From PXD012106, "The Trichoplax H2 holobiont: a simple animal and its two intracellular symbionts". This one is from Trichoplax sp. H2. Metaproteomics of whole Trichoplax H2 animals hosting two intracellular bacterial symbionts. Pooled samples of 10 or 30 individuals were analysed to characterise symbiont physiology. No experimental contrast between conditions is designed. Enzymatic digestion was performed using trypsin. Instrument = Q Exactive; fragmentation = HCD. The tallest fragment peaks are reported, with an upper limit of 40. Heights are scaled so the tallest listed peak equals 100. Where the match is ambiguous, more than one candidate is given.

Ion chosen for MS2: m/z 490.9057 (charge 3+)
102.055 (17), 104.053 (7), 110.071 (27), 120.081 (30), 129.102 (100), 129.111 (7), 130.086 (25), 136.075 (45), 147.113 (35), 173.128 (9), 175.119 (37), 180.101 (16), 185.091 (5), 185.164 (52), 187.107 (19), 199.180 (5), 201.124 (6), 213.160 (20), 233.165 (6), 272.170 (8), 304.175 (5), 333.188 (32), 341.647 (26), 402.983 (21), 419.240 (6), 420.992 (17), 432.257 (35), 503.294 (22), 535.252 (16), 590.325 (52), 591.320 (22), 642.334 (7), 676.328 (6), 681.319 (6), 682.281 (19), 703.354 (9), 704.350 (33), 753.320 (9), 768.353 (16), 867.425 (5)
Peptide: KGFSDM[+15.9949]AQSAVTGR (confidence 0.99)
Chemical formula: C60H99N19O22S | Theoretical neutral mass: 1469.6933 Da | Precursor mass error: +1.4 ppm | Bond coverage: 8 of 13 | Protein match: ATP synthase subunit (TRIADDRAFT_51313, B3RIG8) | Position in protein: 62-75
Ions assigned: y1 175.119 | y4 432.257 | y5 503.294 | y6 590.325 | b3 333.188 | b5 535.252 | b6 682.281 | b6++ 341.647 | b7 753.320 | immonium M 104.053 | immonium F 120.081